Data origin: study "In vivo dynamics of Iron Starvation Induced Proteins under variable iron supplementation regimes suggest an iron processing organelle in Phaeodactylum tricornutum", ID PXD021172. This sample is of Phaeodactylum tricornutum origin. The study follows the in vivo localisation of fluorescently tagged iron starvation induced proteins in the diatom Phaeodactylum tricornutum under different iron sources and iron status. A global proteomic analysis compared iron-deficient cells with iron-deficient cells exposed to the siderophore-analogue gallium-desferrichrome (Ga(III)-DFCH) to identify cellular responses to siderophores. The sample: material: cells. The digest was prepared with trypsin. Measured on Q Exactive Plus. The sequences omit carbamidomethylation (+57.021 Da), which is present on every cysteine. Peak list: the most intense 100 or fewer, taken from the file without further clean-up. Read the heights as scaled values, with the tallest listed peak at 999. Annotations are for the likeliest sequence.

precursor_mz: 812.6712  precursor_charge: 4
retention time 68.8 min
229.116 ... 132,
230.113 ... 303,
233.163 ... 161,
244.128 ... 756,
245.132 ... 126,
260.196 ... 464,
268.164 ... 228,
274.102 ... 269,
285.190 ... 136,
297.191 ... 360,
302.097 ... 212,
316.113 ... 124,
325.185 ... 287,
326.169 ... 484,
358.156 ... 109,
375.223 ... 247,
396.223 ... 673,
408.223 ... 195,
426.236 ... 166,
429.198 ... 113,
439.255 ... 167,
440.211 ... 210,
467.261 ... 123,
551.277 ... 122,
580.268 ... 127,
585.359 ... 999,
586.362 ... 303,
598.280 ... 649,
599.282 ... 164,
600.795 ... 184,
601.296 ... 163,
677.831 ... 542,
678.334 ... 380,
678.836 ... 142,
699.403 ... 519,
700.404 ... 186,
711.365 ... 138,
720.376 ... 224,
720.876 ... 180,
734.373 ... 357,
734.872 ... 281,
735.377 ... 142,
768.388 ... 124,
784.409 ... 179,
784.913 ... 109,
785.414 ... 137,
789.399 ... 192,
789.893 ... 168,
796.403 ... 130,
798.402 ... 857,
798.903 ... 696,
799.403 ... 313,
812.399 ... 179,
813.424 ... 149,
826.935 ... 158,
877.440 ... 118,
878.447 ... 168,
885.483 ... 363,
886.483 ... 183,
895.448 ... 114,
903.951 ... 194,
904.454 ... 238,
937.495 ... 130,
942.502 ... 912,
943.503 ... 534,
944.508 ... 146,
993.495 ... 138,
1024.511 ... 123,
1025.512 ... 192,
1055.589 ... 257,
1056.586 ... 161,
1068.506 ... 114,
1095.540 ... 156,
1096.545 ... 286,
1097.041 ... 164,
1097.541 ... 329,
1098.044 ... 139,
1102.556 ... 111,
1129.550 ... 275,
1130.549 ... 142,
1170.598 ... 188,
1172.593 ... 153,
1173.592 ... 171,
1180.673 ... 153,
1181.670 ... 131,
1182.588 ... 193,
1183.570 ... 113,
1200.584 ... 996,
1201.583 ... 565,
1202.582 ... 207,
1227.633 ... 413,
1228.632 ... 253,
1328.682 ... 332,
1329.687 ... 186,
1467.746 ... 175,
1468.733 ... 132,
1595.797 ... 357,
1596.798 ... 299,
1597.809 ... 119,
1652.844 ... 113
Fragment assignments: y2 at 260.196; y3 at 375.223; y5 at 585.359; y6 at 699.403; y7 at 885.483; y8 at 942.502; y9 at 1055.589; y11 at 1227.633; y12 at 1328.682; y16^2+ at 826.935; b3 at 302.097; b10 at 1129.550; b11 at 1200.584; b11^2+ at 600.795; b13^2+ at 677.831; b14 at 1467.746; b14^2+ at 734.373; b15 at 1595.797; b15^2+ at 798.402; b18^2+ at 903.951; b15-18^2+ at 789.399; a3 at 274.102; a11 at 1172.593; int. DL at 229.116; int. VAP at 268.164; int. NPL at 325.185; int. PLD at 326.169; int. PGLQ at 396.223; int. PGGLT at 426.236; int. PLDI at 439.255; int. NPLD at 440.211; y5 M+1 at 586.362; b11^2+ M+1 at 601.296; b13^2+ M+1 at 678.334; b13^2+ M+2 at 678.836; y6 M+1 at 700.404; b14^2+ M+1 at 734.872; b14^2+ M+2 at 735.377; b15^2+ M+1 at 798.903; b15^2+ M+2 at 799.403; y7 M+1 at 886.483; b18^2+ M+1 at 904.454; y8 M+1 at 943.503; y8 M+2 at 944.508; y9 M+1 at 1056.586; b10 M+1 at 1130.549; a11 M+1 at 1173.592; b11 M+1 at 1201.583; b11 M+2 at 1202.582; y11 M+1 at 1228.632; y12 M+1 at 1329.687; b15 M+1 at 1596.798; b15 M+2 at 1597.809
Sequences that fit:
#1 DGELKRDESVAPGLQPGGLTGDLGWNPLDIK (50%)
#2 DGEIKRDESVAPGLQPGGLTGDLGWNPLDIK (50%)
Leucine and isoleucine cannot be told apart here.
Precursor neutral mass: 3246.656 Da